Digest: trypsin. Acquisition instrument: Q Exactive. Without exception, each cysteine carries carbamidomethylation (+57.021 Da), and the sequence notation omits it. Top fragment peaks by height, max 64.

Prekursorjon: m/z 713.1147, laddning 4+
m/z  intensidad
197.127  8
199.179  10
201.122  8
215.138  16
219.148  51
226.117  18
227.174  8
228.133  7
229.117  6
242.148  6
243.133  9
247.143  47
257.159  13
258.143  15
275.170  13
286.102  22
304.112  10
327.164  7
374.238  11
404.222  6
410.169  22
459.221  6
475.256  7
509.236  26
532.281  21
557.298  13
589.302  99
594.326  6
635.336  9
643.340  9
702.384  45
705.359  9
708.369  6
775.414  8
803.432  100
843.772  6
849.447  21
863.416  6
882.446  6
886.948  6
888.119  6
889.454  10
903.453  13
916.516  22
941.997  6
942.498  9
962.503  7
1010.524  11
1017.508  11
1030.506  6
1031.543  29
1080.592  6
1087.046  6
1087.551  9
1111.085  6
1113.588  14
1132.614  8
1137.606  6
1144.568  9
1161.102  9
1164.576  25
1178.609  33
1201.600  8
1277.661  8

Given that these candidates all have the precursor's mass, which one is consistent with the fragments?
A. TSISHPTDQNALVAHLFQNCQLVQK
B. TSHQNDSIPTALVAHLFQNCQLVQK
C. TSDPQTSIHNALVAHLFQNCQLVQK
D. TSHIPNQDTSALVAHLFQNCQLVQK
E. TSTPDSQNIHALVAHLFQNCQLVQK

C.

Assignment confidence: very high
Labelled peaks:
ion	m/z
y9	1164.58
b3-H2O	286.10
y2-NH3	258.14
y2	275.17
y2-H2O	257.16
y17++	1010.52
y3	374.24
y8	1017.51
b3	304.11
y7	889.45
y20++	1161.10
y16++ isotope	942.50
y6	775.41
y10	1277.66
y16++	942.00
Apparently also in the isolation window: VFFDITIGGAATGR (2+, m/z 712.88): b2 247.14, y4 404.22, y5 475.26, b4 509.24, y6 532.28, y7 589.30, y8 702.38, y9 803.43, y10 916.52, y11 1031.54, y12 1178.61